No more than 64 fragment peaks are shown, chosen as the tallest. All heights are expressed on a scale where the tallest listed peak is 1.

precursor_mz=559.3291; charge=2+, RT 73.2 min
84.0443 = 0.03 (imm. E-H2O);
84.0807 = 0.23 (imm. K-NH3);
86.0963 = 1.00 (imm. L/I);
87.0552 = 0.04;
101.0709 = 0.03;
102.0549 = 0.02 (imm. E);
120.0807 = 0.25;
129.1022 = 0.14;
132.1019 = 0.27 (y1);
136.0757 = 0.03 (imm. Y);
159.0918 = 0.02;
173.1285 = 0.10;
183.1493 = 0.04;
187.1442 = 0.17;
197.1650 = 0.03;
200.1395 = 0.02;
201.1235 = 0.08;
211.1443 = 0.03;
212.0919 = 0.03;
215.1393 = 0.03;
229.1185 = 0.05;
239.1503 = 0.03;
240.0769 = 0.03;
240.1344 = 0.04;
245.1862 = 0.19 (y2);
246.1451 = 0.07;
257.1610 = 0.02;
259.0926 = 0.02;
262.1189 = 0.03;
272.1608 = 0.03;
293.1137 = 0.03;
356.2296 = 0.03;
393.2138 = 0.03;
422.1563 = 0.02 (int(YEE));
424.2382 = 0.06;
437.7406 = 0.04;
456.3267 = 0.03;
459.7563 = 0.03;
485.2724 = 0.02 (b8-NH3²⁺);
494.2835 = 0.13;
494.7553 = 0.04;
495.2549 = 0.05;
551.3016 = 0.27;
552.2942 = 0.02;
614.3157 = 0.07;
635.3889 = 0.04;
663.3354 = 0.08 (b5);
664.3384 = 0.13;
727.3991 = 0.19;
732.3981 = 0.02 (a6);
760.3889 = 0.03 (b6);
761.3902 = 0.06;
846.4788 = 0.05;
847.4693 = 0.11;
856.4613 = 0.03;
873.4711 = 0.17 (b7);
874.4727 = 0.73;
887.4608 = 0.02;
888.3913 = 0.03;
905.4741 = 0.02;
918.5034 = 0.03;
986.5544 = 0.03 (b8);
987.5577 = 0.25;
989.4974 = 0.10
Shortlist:
#1 KIYEEPIIL: 98%
Modified residues: none | Formula: C54H88N10O15 | Cleavages seen: 4 of 8 | Protein: DNA repair and recombination protein RAD54B (RAD54B, Q9Y620) | Measured neutral mass: 1116.644 Da
Another precursor seems to contribute: KQVEEIFNL (2+, m/z 560.31): y2 246.1451, b2 257.1610, b3 356.2296, y3 393.2138, b5 614.3157, b6 727.3991, b7 874.4727

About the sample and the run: The analysed material came from Homo sapiens. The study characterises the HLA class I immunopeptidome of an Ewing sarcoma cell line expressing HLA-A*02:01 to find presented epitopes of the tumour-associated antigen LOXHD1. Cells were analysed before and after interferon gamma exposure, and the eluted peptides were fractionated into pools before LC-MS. Sample conditions: run type: fraction series; strain: SK-N-MC expressing HLA-A*02:01; material: cells; health: Ewing sarcoma; treatment: interferon gamma; dose: 100 IU/mL; time: 24 h; extract: HLA class I peptides (bb7.2 immunoprecipitation); fraction: 6. Prep note: protease digestion skipped. Mass spectrometer: Orbitrap Fusion. Fragmentation method: HCD.